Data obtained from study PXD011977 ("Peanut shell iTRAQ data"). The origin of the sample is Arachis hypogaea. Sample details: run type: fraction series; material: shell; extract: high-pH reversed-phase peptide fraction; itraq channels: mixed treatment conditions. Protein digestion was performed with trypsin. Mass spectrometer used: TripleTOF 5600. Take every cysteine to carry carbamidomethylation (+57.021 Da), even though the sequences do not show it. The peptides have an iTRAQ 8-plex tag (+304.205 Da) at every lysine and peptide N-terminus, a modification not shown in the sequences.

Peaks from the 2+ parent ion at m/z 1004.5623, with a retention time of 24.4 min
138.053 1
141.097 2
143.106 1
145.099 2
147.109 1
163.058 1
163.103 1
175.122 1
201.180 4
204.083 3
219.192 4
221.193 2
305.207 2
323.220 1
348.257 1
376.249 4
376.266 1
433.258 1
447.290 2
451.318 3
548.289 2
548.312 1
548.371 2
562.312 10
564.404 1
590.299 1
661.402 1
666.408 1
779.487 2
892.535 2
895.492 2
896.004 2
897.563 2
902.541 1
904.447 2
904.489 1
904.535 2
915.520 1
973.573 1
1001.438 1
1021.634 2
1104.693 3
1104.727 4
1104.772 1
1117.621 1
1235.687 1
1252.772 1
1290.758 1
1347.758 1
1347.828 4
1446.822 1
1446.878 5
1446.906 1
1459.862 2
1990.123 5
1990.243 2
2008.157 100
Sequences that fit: {"AADVGADLVGKVER": "good"}
Modifications: only the fixed ones | Formula: C73[13C]14H150N24[15N]2O27 | Calculated mass: 2007.1574 Da | Precursor error: -23.6 ppm | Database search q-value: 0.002 | Observed mass: 2007.110 Da
Ions assigned:
mz,ion
175.122,y1
348.257,a1
376.249,b1
447.290,b2
562.312,b3
892.535,y5
1104.693,y7
1290.758,y9
1446.878,y11
2008.157,p